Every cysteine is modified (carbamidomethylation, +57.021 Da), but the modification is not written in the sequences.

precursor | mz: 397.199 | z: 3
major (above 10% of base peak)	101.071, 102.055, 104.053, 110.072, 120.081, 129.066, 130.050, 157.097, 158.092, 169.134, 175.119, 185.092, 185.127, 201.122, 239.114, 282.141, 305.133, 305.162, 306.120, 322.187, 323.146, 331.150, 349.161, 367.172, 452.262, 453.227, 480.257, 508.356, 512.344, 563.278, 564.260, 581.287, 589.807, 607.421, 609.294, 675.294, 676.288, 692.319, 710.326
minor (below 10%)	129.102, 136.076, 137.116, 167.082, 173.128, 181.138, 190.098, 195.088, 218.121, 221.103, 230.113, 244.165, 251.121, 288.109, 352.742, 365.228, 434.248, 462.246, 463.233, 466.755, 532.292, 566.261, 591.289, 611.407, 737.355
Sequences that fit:
1) HTQLEQMFR 99%
Modifications: none; Theoretical neutral mass: 1188.5710 Da; Matched intensity: 64%; Bond coverage: 7 of 8; Source protein: Ribosome maturation protein SBDS (SBDS, Q9Y3A5); Residues: 101-109; Order not shown by the fragments: H1-T2
Assignments:
175.119 → y(1)
322.187 → y(2)
453.227 → y(3)
581.287 → y(4)
710.326 → y(5)
239.114 → b(2)
367.172 → b(3)
480.257 → b(4)
609.294 → b(5)
737.355 → b(6)
158.092 → y(1)-NH3
305.162 → y(2)-NH3
563.278 → y(4)-H2O
564.260 → y(4)-NH3
692.319 → y(5)-H2O
221.103 → b(2)-H2O
349.161 → b(3)-H2O
462.246 → b(4)-H2O
463.233 → b(4)-NH3
591.289 → b(5)-H2O
452.262 → a(4)
230.113 → int TQ
101.071 → imm. Q
102.055 → imm. E
104.053 → imm. M
110.072 → imm. H
120.081 → imm. F

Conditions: Sample from Homo sapiens. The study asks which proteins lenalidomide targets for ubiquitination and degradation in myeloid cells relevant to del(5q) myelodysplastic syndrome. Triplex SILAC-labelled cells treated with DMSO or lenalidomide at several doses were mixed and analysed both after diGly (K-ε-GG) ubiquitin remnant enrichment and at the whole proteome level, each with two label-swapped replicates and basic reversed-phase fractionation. The peptides come from proteins digested with trypsin. Fragmentation method: HCD.